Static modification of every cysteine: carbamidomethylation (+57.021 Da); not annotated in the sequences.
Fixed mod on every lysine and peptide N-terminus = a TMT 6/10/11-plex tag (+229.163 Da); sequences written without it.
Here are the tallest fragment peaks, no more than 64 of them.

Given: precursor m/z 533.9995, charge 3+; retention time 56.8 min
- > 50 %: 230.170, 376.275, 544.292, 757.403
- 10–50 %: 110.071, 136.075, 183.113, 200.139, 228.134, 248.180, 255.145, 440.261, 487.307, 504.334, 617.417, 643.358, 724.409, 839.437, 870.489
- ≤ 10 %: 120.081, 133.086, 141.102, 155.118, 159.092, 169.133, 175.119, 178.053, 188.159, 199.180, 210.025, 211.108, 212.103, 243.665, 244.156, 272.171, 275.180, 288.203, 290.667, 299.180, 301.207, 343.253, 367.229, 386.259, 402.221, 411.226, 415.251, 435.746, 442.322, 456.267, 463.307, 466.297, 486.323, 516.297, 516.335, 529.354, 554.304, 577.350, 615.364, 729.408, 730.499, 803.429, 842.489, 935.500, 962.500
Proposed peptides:
1. ANEVNLLLQK (99%)
Theoretical neutral mass: 1598.9761 Da
Precursor error: +0.3 ppm
Explained intensity: 63%
Cleavages seen: 9 of 9
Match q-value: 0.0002
Residues whose order the peaks leave open: none
Fragment matches: 200.139: int. NL-CO | 228.134: int. NL | 230.170: cleaved tag | 244.156: y2-NH3++ | 301.207: b1 | 376.275: y1 | 415.251: b2 | 486.323: y2-H2O | 487.307: y2-NH3 | 504.334: y2 | 516.297: a3 | 544.292: b3 | 615.364: a4 | 617.417: y3 | 643.358: b4 | 729.408: a5 | 730.499: y4 | 757.403: b5 | 842.489: a6 | 870.489: b6

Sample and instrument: Cleaved with trypsin.